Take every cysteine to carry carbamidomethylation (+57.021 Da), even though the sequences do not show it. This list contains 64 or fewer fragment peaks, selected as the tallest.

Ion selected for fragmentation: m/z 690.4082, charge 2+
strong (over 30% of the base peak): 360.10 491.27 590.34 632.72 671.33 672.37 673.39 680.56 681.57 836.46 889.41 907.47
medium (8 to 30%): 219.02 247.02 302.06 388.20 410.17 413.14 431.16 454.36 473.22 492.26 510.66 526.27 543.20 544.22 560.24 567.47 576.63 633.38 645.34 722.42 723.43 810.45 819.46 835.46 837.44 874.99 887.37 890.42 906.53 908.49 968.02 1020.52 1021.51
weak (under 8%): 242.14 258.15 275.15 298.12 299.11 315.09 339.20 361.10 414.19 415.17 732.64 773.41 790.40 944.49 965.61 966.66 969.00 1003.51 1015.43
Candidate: DMLLANK(+4.03)VPAAAR(+6.02), confident
Formula: C53[13C]6H100[2H]4N18O17S
Calculated mass: 1378.8000 Da
Precursor mass error: +1.3 ppm
Intensity explained: 57%
Cleavages seen: 8 of 12
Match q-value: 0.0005
Measured neutral mass: 1378.802 Da
Interpreted peaks: 219.02 is a2, 247.02 is b2, 360.10 is b3, 361.10 is b3 isotope, 454.36 is y9 2+, 473.22 is b4, 491.27 is y5, 492.26 is y5 isotope, 526.27 is b5-H2O, 544.22 is b5, 567.47 is y11 2+, 590.34 is y6, 632.72 is y12 2+, 681.57 is precursor-H2O 2+, 722.42 is y7, 723.43 is y7 isotope, 773.41 is b7-NH3, 790.40 is b7, 819.46 is y8-NH3, 836.46 is y8, 837.44 is y8 isotope, 889.41 is b8, 890.42 is b8 isotope, 907.47 is y9, 908.49 is y9 isotope, 1003.51 is y10-NH3, 1020.52 is y10, 1021.51 is y10 isotope

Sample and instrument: The sample under study is from Homo sapiens. Experimental condition: strain: 293T; material: cell lysate; extract: streptavidin affinity purification. The protease here was trypsin. The measurements were made on LTQ Orbitrap Velos. The fragment scans are low resolution (about ±0.5 m/z).